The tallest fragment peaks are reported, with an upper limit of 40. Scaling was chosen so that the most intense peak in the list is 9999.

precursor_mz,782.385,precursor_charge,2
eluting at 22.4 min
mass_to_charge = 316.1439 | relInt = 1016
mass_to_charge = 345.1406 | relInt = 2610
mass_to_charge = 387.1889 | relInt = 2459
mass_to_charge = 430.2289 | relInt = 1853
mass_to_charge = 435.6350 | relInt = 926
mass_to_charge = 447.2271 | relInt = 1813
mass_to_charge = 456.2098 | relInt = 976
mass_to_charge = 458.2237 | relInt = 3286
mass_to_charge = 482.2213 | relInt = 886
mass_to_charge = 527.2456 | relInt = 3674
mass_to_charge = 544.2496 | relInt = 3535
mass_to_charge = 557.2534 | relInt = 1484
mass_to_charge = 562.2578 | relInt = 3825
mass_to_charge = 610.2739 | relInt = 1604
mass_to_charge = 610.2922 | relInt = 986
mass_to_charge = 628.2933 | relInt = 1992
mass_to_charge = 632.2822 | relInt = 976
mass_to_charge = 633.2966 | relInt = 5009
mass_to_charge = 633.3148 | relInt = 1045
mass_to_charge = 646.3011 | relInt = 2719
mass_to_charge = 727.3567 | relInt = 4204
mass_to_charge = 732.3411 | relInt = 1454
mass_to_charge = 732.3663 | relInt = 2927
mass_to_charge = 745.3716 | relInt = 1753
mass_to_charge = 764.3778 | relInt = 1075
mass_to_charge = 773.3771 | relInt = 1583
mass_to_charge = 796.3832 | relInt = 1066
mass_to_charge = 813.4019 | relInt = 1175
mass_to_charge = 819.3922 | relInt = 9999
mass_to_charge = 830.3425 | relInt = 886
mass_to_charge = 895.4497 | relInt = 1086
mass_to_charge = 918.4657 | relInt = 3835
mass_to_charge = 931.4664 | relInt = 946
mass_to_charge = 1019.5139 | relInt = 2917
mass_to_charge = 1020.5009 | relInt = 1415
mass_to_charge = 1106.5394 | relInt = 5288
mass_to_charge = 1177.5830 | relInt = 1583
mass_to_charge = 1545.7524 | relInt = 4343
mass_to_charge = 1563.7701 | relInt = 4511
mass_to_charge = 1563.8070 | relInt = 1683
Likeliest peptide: LSDAASTVSVGEGSAGR
Certainty: toss-up
Alternatives: LSDAASTVSVADGSAGR, toss-up
More than one peptide fits the precursor and some of the fragments.
Precursor neutral mass: 1562.755 Da
Annotated peaks for the leading candidate:
345.1406 → int SDAA
387.1889 → b(4)
430.2289 → a(5)
447.2271 → y(5)
458.2237 → b(5)
527.2456 → b(6)-18
628.2933 → b(7)-18
633.2966 → y(7)
646.3011 → b(7)
727.3567 → b(8)-18
732.3663 → y(8)
745.3716 → b(8)
773.3771 → prec-18^2+
819.3922 → y(9)
918.4657 → y(10)
931.4664 → b(10)
1019.5139 → y(11)
1106.5394 → y(12)
1177.5830 → y(13)

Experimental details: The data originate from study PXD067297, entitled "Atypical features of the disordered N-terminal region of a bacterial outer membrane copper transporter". The origin of the sample is Caulobacter vibrioides NA1000. The sample: strain: NA1000; medium: PYE. Proteolytic enzyme: trypsin. Run on timsTOF Pro.